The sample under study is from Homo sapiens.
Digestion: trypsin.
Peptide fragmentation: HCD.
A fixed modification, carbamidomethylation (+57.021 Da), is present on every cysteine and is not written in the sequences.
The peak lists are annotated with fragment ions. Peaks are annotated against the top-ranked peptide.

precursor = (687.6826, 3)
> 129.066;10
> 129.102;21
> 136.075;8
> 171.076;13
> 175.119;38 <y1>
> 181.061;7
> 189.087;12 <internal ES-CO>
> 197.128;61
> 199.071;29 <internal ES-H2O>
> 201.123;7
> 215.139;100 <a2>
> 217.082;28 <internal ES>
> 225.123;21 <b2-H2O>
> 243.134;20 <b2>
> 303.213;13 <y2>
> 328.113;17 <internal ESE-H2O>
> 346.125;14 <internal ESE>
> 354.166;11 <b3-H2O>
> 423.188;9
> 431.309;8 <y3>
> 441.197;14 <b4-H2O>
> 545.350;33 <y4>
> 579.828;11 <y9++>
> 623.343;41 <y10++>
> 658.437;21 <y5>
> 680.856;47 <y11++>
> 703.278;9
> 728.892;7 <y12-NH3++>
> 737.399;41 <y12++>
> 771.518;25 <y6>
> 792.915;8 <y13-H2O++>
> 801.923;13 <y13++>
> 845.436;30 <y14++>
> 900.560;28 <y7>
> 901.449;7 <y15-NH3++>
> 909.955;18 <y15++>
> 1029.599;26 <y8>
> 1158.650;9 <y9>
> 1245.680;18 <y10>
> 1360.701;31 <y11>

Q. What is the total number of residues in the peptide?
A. The peptide has 17 residues.

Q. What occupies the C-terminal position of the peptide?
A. Residue: arginine (R).

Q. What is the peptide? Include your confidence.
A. EIESEIDSEEELINKKR
Estimated probability: 0.99

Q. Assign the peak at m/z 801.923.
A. Identity of m/z 801.923: y13++ - the last 13 residues (EIDSEEELINKKR), charge 2+.

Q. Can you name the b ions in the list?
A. b2.